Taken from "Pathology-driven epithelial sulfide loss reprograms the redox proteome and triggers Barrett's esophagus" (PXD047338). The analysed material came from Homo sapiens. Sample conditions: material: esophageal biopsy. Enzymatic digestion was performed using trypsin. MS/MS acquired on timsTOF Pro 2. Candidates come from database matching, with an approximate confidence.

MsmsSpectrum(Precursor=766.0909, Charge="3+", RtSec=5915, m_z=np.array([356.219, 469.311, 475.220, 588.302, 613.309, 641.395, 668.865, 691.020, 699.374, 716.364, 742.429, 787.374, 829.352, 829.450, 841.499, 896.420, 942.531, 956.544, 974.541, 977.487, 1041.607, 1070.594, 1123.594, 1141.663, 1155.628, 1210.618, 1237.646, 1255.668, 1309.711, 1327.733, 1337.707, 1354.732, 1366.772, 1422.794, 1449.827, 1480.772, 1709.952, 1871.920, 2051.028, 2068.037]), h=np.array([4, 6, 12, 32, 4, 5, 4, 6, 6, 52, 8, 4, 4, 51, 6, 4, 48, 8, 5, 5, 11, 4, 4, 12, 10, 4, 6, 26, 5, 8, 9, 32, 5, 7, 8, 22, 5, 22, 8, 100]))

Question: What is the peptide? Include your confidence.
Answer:
1. NKILTATVDNANVLLQIDNAR (99%)

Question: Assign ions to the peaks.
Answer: 469.311 is b4 | 475.220 is y4 | 588.302 is y5 | 641.395 is b6 | 668.865 is b13-H2O++ | 716.364 is y6 | 829.450 is y7 | 841.499 is b8 | 942.531 is y8 | 956.544 is b9 | 1041.607 is y9 | 1070.594 is b10 | 1123.594 is b11-H2O | 1155.628 is y10 | 1237.646 is b12-H2O | 1255.668 is b12 | 1337.707 is b13-NH3 | 1354.732 is b13 | 1449.827 is b14-H2O

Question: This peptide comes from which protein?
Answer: Keratin, type I cytoskeletal 14 (KRT14, P02533), residues 174 to 194.